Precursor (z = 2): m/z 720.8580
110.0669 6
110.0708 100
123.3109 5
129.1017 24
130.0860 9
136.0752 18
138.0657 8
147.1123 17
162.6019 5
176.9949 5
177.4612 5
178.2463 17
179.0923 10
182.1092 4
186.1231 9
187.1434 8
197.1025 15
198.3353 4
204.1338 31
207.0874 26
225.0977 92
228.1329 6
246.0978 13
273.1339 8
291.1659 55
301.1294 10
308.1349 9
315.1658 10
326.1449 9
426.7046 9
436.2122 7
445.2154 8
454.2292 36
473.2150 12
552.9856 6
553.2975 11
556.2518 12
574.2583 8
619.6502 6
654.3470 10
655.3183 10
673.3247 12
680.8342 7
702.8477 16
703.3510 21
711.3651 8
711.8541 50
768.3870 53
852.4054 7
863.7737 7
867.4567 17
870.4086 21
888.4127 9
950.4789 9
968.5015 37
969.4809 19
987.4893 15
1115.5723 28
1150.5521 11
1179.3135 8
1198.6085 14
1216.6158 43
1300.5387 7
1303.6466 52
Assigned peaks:
  147.1123 y(1)
  204.1338 y(2)
  291.1659 y(3)
  454.2292 y(4)
  553.2975 y(5)
  654.3470 y(6)
  711.3651 y(7)
  768.3870 y(8)
  867.4567 y(9)
  968.5015 y(10)
  1115.5723 y(11)
  1216.6158 y(12)
  1303.6466 y(13)
  225.0977 b(2)
  326.1449 b(3)
  473.2150 b(4)
  574.2583 b(5)
  673.3247 b(6)
  888.4127 b(9)
  987.4893 b(10)
  1150.5521 b(11)
  129.1017 y(1)-18
  130.0860 y(1)-17
  186.1231 y(2)-18
  1198.6085 y(12)-18
  207.0874 b(2)-18
  308.1349 b(3)-18
  556.2518 b(5)-18
  655.3183 b(6)-18
  870.4086 b(9)-18
  969.4809 b(10)-18
  197.1025 a(2)
  445.2154 a(4)
  711.8541 precursor-18(2+)
  315.1658 int(TVGG)
  110.0708 immonium H
  136.0752 immonium Y
Ranking:
- HSTFTVGGTVYSGK [99%]
Modified residues: none
Formula: C64H97N17O21
Calculated monoisotopic mass: 1439.7045 Da
Error: -2.1 ppm
Cleavages seen: 13 of 13
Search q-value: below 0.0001
Observed mass: 1439.701 Da
Order not fixed by the main ion series: none

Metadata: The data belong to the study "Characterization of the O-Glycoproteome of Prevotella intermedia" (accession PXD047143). This sample is of Prevotella intermedia ATCC 25611 = DSM 20706 origin. Recorded for this sample: strain: ATCC 25611. Enzyme used for proteolysis: trypsin. The data come from Orbitrap Fusion Lumos.